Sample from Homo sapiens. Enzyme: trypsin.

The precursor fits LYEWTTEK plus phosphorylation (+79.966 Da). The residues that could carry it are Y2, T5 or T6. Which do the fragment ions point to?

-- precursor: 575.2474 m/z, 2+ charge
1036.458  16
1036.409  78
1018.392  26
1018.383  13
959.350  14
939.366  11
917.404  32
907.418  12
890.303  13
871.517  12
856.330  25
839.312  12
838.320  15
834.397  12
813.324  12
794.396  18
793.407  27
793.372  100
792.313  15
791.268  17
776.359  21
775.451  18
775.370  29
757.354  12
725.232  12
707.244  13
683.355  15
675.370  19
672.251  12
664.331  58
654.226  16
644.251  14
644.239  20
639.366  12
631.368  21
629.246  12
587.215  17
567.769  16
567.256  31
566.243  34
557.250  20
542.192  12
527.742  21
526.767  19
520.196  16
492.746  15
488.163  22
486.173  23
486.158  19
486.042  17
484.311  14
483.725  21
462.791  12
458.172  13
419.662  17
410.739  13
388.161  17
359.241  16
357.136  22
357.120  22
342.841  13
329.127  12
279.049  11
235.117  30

The site that agrees with b2 at 357.120, y5 at 664.331 and y6 at 793.372 is Y2 and not T5. On the basis of b2 at 357.120, y5 at 664.331 and y6 at 793.372, the site that fits is Y2, not T6. LY[Phospho]EWTTEK, with Y2 as the site.

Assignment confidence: high
Ions assigned: y5 at 664.331 | y6 at 793.372 | y7 at 1036.409 | b2 at 357.120 | b3 at 486.158 | b4 at 672.251 | y6-H2O at 775.370 | y6-NH3 at 776.359 | y7-H2O at 1018.392 | b4-H2O at 654.226 | b6-H2O at 856.330 | a2 at 329.127 | a3 at 458.172 | a4 at 644.251 | precursor-H2O++ at 566.243